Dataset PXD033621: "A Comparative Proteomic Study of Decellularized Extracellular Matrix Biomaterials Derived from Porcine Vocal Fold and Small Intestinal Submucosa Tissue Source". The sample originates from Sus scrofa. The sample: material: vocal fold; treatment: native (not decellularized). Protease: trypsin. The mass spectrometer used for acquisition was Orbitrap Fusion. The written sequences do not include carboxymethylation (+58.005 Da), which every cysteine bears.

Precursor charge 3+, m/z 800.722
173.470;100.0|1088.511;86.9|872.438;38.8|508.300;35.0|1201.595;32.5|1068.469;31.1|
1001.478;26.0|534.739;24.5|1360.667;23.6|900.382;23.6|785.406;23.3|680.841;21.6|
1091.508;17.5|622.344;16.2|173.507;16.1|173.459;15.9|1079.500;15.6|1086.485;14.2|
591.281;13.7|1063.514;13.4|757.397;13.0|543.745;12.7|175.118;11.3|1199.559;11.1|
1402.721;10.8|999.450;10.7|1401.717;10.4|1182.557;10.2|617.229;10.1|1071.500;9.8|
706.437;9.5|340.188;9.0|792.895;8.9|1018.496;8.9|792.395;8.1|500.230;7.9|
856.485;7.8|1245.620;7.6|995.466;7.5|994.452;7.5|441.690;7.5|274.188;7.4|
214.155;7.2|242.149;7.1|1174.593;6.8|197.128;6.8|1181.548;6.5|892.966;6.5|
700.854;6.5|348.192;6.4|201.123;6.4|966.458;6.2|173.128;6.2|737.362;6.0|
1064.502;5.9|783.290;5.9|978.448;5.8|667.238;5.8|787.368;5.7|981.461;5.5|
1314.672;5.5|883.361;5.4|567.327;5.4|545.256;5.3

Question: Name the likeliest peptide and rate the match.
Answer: TPEQCPSVVSLLSESYNPHVR
Assignment confidence: firm, 98%
Runners-up: none in contention

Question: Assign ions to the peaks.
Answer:
ion	m/z
y1	175.118
y2	274.188
y4	508.300
y5	622.344
y6	785.406
y7	872.438
y8	1001.478
y9	1088.511
y10	1201.595
y11	1314.672
y12	1401.717
b5	617.229
b8	900.382
b9	999.450
b10	1086.485
b11	1199.559
y9-NH3	1071.500
b7-H2O	783.290
b8-NH3	883.361
b10-H2O	1068.469
b11-H2O	1181.548
b11-NH3	1182.557
internal-SL-CO	173.128
internal-SL	201.123
y12 M+1	1402.721

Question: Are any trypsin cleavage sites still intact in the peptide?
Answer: No missed sites.

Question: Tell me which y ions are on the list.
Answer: y1, y2, y4, y5, y6, y7, y8, y9, y10, y11 and y12.

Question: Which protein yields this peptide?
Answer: 26S proteasome non-ATPase regulatory subunit 1 (PSMD1, A0A8D0QI71), residues 646 to 666; it is shared, with other genes numbering 4.

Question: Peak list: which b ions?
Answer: b5, b8, b9, b10 and b11.